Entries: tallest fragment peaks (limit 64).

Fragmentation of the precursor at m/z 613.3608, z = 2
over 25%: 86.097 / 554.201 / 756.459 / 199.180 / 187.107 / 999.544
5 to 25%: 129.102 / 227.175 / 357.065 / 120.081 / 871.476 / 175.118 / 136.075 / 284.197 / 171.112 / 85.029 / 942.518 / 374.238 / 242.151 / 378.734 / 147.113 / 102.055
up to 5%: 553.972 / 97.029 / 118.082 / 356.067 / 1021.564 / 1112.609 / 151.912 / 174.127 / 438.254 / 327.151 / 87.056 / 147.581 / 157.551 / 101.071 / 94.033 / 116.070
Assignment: LLGADPSVVNLK
Confidence in the match: confident
Formula: C55H96N14O17
Precursor mass error: -0.6 ppm
Explained intensity: 66%
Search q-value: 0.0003
Residues the ladder does not order: P6-V9, N10-L11
Fragment annotation: 86.097 (imm(L/I)), 87.056 (imm(N)), 129.102 (y1-18), 147.113 (y1), 171.112 (int(LG)), 187.107 (int(SV)), 199.180 (a2), 227.175 (b2), 242.151 (int(LGA)), 284.197 (b3), 374.238 (y3), 378.734 (y7^2+), 756.459 (y7), 871.476 (y8), 942.518 (y9), 999.544 (y10), 1112.609 (y11)

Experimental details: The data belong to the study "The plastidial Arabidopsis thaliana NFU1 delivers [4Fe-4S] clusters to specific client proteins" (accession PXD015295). Derived from Arabidopsis thaliana. Conditions of this sample: material: seedlings; time: 14 days; extract: anti-GFP co-immunoprecipitate. The digesting enzyme was trypsin. The mass spectrometer was Q Exactive. These are deconvoluted peaks, so an ion of higher charge, the precursor included, can appear at its 1+ m/z.